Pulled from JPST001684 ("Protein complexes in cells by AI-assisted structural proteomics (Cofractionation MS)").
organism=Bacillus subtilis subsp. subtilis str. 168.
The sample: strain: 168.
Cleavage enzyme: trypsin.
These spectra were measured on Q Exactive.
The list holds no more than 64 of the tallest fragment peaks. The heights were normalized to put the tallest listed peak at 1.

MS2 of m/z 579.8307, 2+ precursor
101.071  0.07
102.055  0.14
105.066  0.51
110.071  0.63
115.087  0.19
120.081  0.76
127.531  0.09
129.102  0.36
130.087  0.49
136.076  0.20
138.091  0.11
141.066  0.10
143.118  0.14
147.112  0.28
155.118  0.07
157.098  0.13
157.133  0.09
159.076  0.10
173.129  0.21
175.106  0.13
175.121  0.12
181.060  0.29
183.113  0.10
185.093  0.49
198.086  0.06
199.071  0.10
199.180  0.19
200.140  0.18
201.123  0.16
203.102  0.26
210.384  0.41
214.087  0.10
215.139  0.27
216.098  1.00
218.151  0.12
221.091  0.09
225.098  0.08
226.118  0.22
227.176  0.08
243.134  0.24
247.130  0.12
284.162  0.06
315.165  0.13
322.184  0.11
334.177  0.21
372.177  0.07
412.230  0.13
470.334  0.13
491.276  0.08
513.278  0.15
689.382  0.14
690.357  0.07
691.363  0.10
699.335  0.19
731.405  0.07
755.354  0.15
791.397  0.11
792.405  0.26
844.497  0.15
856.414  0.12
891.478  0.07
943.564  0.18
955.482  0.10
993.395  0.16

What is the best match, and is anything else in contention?
  SQVIM[Oxidation]NPLLK, 99%

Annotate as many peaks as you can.
147.11 y_1, 470.33 y_4, 731.41 y_6, 844.50 y_7, 943.56 y_8, 216.10 b_2, 315.17 b_3, 129.10 y_1-H2O, 130.09 y_1-NH3, 198.09 b_2-H2O, 199.07 b_2-NH3, 101.07 imm. Q